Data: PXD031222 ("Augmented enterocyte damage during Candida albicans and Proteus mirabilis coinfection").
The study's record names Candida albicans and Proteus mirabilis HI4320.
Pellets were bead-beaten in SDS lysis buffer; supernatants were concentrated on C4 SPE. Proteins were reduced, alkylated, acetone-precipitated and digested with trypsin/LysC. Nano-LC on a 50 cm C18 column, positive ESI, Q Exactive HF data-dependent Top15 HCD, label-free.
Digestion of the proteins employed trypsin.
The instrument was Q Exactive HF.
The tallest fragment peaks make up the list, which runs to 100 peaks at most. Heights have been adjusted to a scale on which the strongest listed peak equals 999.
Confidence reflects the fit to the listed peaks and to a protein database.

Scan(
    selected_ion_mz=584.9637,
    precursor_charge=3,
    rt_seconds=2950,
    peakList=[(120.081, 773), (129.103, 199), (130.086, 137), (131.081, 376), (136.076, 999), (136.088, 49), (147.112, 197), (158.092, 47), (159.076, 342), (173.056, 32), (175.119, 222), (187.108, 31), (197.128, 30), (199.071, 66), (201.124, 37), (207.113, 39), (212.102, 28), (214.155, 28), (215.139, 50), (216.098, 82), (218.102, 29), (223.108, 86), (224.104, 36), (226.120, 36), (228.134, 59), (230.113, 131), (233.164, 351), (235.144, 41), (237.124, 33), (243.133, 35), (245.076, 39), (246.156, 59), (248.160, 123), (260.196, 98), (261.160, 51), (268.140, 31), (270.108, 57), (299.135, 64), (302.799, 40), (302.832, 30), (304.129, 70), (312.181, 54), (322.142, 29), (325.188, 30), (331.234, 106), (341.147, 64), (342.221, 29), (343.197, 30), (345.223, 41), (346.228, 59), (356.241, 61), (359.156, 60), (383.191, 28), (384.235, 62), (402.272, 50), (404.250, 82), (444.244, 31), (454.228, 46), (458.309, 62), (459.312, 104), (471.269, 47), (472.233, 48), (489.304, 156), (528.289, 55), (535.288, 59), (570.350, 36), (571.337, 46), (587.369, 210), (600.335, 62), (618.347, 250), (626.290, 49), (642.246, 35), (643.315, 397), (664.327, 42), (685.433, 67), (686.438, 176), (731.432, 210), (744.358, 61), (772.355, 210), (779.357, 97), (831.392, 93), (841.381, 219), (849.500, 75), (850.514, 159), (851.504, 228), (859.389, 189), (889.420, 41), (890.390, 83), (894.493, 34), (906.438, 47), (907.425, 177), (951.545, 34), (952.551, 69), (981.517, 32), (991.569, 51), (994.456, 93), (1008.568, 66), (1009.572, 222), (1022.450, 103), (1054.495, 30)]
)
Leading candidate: RQVSGDESYLESAALK
P(correct): 0.99
Molecular formula: C74H121N21O28; Calculated monoisotopic mass: 1751.8690 Da; Matched intensity: 42%; Cleavages seen: 13 of 15; Species: Proteus mirabilis; Measured neutral mass: 1751.869 Da
Peaks accounted for:
y1-H2O: 129.103
y1-NH3: 130.086
Y immonium: 136.076
y1: 147.112
internal SAA-H2O: 212.102
internal SAA: 230.113
y2: 260.196
b2-NH3: 268.140
y3: 331.234
internal SAAL: 343.197
a3: 356.241
internal VSGD: 359.156
b3: 384.235
y4: 402.272
b4: 471.269
y5: 489.304
b5: 528.289
y6-H2O: 600.335
y6: 618.347
b6-NH3: 626.290
b6: 643.315
y7: 731.432
a7: 744.358
b7: 772.355
a8: 831.392
b8-H2O: 841.381
b8: 859.389
y8: 894.493
y9: 981.517
a9: 994.456
b9: 1022.450